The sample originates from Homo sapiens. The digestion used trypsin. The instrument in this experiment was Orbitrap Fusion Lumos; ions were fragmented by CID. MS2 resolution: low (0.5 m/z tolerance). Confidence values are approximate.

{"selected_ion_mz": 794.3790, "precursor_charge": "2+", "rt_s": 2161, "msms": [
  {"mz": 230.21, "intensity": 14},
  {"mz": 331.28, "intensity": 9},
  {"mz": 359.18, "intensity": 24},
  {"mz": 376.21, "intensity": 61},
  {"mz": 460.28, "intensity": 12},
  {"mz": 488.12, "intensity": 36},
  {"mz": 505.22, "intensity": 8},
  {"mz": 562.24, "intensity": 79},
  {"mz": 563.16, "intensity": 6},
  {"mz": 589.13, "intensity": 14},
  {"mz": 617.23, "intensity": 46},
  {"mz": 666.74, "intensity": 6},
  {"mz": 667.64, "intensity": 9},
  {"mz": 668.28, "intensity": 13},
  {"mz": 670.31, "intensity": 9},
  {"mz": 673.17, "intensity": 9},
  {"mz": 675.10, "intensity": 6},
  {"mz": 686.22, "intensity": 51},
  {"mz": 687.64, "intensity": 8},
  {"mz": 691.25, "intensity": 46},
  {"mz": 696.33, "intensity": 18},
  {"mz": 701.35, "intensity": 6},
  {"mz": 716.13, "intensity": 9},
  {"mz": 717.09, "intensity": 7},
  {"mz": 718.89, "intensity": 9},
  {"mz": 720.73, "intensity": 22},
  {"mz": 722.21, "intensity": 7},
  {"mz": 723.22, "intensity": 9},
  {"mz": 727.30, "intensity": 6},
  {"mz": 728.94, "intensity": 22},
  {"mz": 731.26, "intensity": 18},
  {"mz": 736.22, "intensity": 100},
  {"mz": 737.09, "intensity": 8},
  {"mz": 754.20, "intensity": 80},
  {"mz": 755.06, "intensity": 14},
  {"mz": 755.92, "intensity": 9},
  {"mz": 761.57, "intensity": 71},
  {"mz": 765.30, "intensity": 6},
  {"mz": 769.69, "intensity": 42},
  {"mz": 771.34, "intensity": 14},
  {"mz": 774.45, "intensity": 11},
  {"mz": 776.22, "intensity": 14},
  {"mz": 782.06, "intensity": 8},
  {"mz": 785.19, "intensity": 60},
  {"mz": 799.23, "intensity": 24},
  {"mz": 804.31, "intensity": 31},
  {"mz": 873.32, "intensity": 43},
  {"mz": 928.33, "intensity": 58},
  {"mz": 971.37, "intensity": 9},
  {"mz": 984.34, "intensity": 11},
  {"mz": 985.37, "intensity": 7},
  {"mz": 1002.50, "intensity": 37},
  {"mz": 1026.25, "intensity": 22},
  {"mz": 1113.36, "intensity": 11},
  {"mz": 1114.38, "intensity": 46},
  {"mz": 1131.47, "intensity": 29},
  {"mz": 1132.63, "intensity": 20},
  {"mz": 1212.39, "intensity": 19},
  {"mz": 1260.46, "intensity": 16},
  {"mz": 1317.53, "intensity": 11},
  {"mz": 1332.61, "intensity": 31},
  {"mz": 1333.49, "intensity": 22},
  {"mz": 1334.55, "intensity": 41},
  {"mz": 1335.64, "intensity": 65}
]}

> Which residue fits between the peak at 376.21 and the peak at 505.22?
The residue mass of glutamate (E) is 129.04, which matches the gap of 129.01.

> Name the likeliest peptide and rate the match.
(+229.16)-EEES(+79.97)IEGEK(+229.16)
Estimated probability: 99%

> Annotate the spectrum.
359.18 = b1 or y1-17, 376.21 = y1, 460.28 = a2, 488.12 = b2, 505.22 = y2, 562.24 = y3, 563.16 = y3 isotope, 589.13 = a3, 617.23 = b3, 673.17 = y4-18, 686.22 = b4-98, 691.25 = y4, 785.19 = precursor-18^2, 799.23 = b5-98, 804.31 = y5, 873.32 = y6-98, 928.33 = b6-98, 971.37 = y6, 985.37 = b7-98, 1002.50 = y7-98, 1026.25 = b6, 1114.38 = b8-98, 1131.47 = y8-98, 1132.63 = y8-98 isotope, 1212.39 = b8